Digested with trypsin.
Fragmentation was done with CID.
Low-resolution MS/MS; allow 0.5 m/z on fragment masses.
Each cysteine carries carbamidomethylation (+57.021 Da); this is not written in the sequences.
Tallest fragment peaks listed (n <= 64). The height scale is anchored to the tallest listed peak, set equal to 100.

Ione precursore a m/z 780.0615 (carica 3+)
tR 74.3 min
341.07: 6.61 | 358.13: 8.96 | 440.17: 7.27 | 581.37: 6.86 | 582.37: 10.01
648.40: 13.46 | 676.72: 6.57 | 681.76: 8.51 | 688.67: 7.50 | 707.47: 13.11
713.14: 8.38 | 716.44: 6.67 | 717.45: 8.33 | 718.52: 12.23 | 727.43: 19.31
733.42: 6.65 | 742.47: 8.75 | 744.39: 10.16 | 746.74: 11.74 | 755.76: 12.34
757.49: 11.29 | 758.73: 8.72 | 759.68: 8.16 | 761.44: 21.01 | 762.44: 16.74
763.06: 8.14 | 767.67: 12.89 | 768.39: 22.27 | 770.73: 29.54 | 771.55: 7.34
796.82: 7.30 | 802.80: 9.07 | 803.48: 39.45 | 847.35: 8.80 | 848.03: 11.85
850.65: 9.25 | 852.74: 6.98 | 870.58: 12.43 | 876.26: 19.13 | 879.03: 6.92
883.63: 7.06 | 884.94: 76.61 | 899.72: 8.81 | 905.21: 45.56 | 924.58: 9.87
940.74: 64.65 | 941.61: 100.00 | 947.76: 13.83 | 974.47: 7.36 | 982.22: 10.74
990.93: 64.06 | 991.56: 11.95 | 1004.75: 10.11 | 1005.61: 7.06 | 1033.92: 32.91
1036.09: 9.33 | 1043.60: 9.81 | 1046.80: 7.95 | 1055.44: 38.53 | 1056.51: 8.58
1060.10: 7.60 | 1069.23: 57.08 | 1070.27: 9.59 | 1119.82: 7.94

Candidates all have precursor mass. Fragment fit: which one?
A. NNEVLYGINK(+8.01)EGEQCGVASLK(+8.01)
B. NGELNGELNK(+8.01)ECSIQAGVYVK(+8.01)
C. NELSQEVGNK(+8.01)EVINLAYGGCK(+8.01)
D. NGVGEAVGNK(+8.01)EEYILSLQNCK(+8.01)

Answer: A

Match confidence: high, 99%
Peaks accounted for: 582.37 [y6], 742.47 [y7 +C], 870.58 [y8 +Q], 718.52 [y13^2+], 803.48 [y15^2+ +GI], 884.94 [y16^2+ +Y], 941.61 [y17^2+ +L], 990.93 [y18^2+ +V], 1055.44 [y19^2+ +E], 358.13 [b3 +NNE], 733.42 [b6 +VLY], 879.03 [b15^2+], 1036.09 [b19^2+], 341.07 [b3-NH3], 440.17 [b4-NH3], 716.44 [b6-NH3]